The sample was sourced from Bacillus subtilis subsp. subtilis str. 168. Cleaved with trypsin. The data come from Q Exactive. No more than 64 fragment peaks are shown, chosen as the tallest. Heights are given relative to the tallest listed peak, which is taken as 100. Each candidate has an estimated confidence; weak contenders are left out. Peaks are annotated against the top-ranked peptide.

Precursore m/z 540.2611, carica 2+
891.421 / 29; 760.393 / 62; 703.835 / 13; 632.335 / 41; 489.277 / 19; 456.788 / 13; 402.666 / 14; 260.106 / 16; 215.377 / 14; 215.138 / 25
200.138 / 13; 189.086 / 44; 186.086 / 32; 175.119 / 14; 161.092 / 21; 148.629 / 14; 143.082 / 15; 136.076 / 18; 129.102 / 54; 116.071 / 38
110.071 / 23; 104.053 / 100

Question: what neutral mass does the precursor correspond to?
It is 1078.508 Da, since (m/z − 1.00728) × 2 gives that value.

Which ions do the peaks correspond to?
175.12 [y1 +R] | 489.28 [y4 +LNS] | 632.34 [y5 +E[Methyl]] | 760.39 [y6 +Q] | 189.09 [b2 +ST] | 161.09 [a2] | 260.11 [int. MQ] | 104.05 [imm(M)]

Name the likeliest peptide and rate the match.
STMQE[Methyl]LNSR
Estimated probability: 90%

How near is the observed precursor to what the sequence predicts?
The computed m/z is 540.2611; the error is therefore -0.1 ppm.

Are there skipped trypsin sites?
The peptide contains none.

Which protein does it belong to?
Keratin, type I cytoskeletal 9 (KRT9, P35527, Homo sapiens), residues 155 to 163.